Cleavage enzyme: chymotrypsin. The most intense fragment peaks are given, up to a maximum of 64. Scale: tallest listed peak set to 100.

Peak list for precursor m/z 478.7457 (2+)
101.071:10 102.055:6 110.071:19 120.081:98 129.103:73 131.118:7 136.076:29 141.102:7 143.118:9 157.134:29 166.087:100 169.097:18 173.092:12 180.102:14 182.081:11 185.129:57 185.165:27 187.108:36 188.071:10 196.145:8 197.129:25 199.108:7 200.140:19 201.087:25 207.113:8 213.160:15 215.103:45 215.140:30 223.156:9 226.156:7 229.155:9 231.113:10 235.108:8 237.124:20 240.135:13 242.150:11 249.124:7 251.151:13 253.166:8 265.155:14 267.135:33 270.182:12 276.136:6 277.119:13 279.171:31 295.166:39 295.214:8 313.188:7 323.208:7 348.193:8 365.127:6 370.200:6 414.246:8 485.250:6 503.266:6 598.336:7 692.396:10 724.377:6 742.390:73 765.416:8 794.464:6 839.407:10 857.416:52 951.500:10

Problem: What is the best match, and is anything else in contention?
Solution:
1) VDGSIRFY 99%

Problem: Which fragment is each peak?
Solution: y1 182.081, y3 485.250, y4 598.336, y6 742.390, y7 857.416, b2 215.103, y6-H2O 724.377, y7-H2O 839.407, a2 187.108, GSIR internal 414.246, imm. F 120.081, imm. Y 136.076

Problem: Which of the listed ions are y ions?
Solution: y1, y3, y4, y6 and y7.

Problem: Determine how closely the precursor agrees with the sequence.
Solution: Calculated m/z: 478.7454; error: +0.5 ppm.

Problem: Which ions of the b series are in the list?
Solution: b2.